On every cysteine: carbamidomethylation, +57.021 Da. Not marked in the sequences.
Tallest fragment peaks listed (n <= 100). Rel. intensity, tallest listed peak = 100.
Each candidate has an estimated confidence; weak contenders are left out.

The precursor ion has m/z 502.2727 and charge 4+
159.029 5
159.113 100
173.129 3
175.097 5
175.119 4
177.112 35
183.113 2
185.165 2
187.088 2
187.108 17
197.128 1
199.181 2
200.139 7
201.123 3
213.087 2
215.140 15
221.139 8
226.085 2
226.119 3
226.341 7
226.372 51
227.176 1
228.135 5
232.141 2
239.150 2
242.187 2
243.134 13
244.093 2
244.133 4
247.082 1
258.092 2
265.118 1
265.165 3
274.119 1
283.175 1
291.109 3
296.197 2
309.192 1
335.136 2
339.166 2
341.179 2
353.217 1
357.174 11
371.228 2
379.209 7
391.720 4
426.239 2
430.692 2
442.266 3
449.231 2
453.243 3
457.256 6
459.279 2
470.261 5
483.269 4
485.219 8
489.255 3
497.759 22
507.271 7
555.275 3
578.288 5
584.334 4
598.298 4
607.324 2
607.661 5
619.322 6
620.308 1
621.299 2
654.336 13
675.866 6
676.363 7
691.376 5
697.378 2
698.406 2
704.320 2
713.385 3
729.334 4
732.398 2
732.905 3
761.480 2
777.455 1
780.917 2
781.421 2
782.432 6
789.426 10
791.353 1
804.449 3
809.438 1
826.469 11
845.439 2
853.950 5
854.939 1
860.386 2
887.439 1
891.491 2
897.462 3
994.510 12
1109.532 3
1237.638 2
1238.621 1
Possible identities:
1. SVLENLIKDPDKFQFGR (99%)
Mods: none; Calculated mass: 2005.0633 Da; Bond coverage: 15 of 16; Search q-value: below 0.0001; Source protein: Unconventional myosin-Vb (MYO5B, Q9ULV0); Species: Homo sapiens; Neutral mass: 2005.062 Da; Stretches of unproven order: S1-V2
Peak assignments: a2 (159.113); y1 (175.119); b2 (187.108); LI-CO internal (199.181); NL-CO internal (200.139); DP internal (213.087); LE-CO internal (215.140); EN-H2O internal (226.085); LI internal (227.176); NL internal (228.135); y2 (232.141); IK internal (242.187); LE internal (243.134); EN internal (244.093); y3 (379.209); y6 2+ (391.720); y7 2+ (449.231); LENL internal (470.261); y4-H2O (489.255); y8 2+ (497.759); y4 (507.271); y9 2+ (555.275); y15 3+ (607.324); y10 2+ (619.322); y5 (654.336); y11 2+ (675.866); y11 2+ isotope (676.363); y12 2+ (732.398); y12 2+ isotope (732.905); y13-NH3 2+ (780.917); y13-NH3 2+ isotope (781.421); y6 (782.432); y13 2+ (789.426); y14-NH3 2+ (845.439); y14 2+ (853.950); y7 (897.462); y8 (994.510); y9 (1109.532); y10 (1237.638)

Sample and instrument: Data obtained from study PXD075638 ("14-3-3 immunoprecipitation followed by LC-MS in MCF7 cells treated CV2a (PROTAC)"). The sample was prepared from Homo sapiens. Experimental condition: strain: MCF7; material: cells; extract: pan-14-3-3 immunoprecipitation. Protein cleavage by trypsin. Recorded with HCD fragmentation (instrument: Orbitrap Exploris 480).